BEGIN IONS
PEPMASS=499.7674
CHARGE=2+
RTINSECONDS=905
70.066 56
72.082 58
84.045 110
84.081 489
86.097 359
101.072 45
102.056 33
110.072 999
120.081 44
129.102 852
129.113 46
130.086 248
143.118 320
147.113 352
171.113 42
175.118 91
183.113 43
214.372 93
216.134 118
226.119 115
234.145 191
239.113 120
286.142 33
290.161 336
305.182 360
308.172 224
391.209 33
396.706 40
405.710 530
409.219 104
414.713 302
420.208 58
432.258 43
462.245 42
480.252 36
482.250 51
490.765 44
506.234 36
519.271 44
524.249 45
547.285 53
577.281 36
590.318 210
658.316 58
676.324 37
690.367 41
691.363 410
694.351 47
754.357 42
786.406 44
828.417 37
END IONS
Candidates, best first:
- GIHTAVDASK (high)
Precursor mass error: +1.0 ppm
Matched intensity: 81%
Bonds covered: 8 of 9
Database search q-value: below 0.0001
Measured neutral mass: 997.520 Da
Residues the ladder does not order: G1-I2
Peak annotations: 147.113: y1 | 234.145: y2 | 305.182: y3 | 420.208: y4 | 519.271: y5 | 590.318: y6 | 691.363: y7 | 828.417: y8 | 414.713: y8^2 | 171.113: b2 | 308.172: b3 | 409.219: b4 | 480.252: b5 | 694.351: b7 | 129.102: y1-H2O | 130.086: y1-NH3 | 216.134: y2-H2O | 405.710: y8-H2O^2 | 391.209: b4-H2O | 462.245: b5-H2O | 143.118: a2 | 490.765: parent-H2O^2 | 239.113: int. HT | 72.082: imm(V) | 84.081: imm(K-NH3) | 86.097: imm(L/I) | 110.072: imm(H)

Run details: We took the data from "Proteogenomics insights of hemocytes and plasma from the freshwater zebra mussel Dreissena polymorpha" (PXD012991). The sample under study is from Dreissena polymorpha. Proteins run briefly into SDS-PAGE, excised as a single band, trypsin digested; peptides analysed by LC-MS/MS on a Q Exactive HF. Proteins were digested with trypsin.